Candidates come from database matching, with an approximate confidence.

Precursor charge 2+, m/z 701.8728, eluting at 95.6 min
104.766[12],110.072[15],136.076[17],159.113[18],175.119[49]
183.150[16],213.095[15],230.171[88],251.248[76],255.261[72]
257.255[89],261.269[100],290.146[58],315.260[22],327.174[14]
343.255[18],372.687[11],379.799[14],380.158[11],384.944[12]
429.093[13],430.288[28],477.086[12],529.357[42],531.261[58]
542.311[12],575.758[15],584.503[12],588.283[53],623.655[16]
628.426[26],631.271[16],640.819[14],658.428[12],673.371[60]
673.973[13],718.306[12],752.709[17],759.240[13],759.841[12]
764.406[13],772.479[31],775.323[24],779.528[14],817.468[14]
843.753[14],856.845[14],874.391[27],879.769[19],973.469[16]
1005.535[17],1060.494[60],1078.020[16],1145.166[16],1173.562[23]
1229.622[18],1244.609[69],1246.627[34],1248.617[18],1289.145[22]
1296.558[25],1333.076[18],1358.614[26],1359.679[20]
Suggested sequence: (+229.16)-LSVVGSPEDDR
ID confidence: very strong, 99%
Calculated mass: 1401.7303 Da | Error: +0.6 ppm | Matched intensity: 29% | Bond coverage: 8 of 10 | From protein: STE20-like kinase (MGAL_10B065022, A0A8B6CCH4) | Protein positions: 1121-1131 | Neutral mass: 1401.731 Da | Order not fixed by the main ion series: P7-D9
Peak labels: 175.119 is y1, 230.171 is whole tag, 290.146 is y2, 315.260 is a1, 343.255 is b1, 430.288 is b2, 529.357 is b3, 628.426 is b4, 631.271 is y5, 718.306 is y6, 772.479 is b6, 775.323 is y7, 874.391 is y8, 973.469 is y9, 1060.494 is y10

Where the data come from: The biological material was derived from Mytilus galloprovincialis. Recorded for this sample: run type: fraction series; material: gills; mixed conditions: control, solvent control (acetone) and TDCPP 10 µg/L at 7 and 28 days; extract: high pH reversed-phase peptide fraction; fraction: fraction 2. The peptides result from digestion with trypsin. The instrument in this experiment was LTQ Orbitrap Elite.